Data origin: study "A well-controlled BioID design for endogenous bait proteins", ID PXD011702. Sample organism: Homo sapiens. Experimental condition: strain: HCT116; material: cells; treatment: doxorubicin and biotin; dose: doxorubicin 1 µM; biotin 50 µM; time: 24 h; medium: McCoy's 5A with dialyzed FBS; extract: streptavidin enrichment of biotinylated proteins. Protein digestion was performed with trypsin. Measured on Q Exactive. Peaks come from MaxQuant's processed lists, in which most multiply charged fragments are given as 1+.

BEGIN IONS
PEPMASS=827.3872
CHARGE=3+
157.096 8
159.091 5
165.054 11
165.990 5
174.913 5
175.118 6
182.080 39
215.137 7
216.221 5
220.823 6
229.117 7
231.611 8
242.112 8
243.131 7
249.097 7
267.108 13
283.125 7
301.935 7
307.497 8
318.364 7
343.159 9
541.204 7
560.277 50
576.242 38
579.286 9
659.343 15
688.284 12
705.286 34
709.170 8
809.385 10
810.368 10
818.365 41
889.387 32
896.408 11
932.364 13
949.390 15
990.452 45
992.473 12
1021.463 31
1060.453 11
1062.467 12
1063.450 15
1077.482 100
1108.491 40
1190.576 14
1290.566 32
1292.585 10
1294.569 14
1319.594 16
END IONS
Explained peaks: 182.080 y1+ +Y | 576.242 y4+ +HQE | 705.286 y5+ +E | 818.365 y6+ +L | 990.452 y8+ +TA | 1077.482 y9+ +S | 1190.576 y10+ +L | 1319.594 y11+ +E | 157.096 b2+ +GV | 949.390 b9+ | 1062.467 b10+ +L | 1290.566 b12+ +VE | 1060.453 y9-NH3+ | 688.284 b7-NH3+ | 932.364 b9-NH3+ | 215.137 internal EL-CO | 229.117 internal VE | 243.131 internal EL | 249.097 internal EH-H2O | 267.108 internal EH
Suggested sequence: GVDNTFADELVELSTALEHQEY
Confidence in the match: firm
Modifications: none
Formula: C108H162N26O41
Calculated monoisotopic mass: 2479.1391 Da
Mass error: +0.3 ppm
Bonds covered: 11 of 21
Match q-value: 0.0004
Taxon: Homo sapiens
Measured neutral mass: 2479.140 Da
Termini: one end was not made by the enzyme